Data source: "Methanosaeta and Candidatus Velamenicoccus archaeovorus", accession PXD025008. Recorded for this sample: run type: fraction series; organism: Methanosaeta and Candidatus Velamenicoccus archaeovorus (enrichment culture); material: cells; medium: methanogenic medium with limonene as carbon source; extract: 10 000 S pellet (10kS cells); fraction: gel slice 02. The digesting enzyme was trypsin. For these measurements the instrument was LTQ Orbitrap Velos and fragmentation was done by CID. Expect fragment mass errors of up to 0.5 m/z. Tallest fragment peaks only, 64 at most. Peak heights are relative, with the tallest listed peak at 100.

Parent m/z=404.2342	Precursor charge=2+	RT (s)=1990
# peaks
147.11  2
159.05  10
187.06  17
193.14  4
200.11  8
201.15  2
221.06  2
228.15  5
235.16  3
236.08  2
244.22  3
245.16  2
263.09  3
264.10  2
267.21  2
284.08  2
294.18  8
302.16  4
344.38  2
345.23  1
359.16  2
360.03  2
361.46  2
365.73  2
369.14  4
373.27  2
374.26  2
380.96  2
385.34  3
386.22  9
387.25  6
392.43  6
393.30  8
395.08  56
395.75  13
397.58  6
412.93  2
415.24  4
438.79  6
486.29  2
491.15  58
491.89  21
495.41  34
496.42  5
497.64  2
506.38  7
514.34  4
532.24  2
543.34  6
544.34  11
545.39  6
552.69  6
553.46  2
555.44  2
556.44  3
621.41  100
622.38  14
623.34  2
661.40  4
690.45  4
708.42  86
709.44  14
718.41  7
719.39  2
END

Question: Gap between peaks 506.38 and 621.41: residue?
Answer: The separation is 115.03, consistent with aspartate (D) at residue mass 115.03.

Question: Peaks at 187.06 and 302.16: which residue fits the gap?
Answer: Between the peaks lies a gap of 115.10, matching aspartate (D), for which the residue mass is 115.03.

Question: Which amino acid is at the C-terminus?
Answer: Residue: lysine (K).

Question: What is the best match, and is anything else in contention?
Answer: VSDLVFK - 0.99

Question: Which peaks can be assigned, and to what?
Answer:
  147.11 y1
  294.18 y2
  393.30 y3
  506.38 y4
  621.41 y5
  708.42 y6
  187.06 b2
  302.16 b3
  415.24 b4
  514.34 b5
  661.40 b6
  690.45 y6-H2O
  284.08 b3-H2O
  159.05 a2
  395.08 prec-H2O(2+)
  622.38 y5 M+1
  709.44 y6 M+1

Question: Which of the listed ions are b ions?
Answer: b2, b3, b4, b5 and b6.